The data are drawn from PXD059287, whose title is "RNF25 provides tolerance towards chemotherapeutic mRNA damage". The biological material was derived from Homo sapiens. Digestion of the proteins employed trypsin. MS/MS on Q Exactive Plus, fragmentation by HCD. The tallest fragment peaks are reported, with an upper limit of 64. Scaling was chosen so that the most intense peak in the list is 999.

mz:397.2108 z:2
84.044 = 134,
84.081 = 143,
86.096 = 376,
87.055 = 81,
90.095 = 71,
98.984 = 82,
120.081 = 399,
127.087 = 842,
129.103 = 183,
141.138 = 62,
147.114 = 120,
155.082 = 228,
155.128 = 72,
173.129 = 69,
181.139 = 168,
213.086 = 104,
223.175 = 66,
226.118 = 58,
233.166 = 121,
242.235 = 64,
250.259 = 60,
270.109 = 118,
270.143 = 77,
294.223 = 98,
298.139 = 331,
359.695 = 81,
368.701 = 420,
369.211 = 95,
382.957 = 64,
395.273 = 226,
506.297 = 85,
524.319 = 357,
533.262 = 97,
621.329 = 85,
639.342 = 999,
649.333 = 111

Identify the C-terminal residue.
It is arginine (R).

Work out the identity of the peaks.
  181.14 y1
  294.22 y2
  395.27 y3
  524.32 y4
  639.34 y5
  368.70 y6²⁺
  155.08 b2
  270.11 b3
  506.30 y4-H2O
  621.33 y5-H2O
  359.70 y6-H2O²⁺
  127.09 a2
  213.09 int PD
  84.04 imm E-H2O
  86.10 imm L/I

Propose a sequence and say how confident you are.
GPDETLR[Label:13C(6)]
Confidence: very high
Competing matches: none

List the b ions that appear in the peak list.
b2 and b3.

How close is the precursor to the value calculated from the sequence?
Computed m/z 397.2109, giving -0.3 ppm error.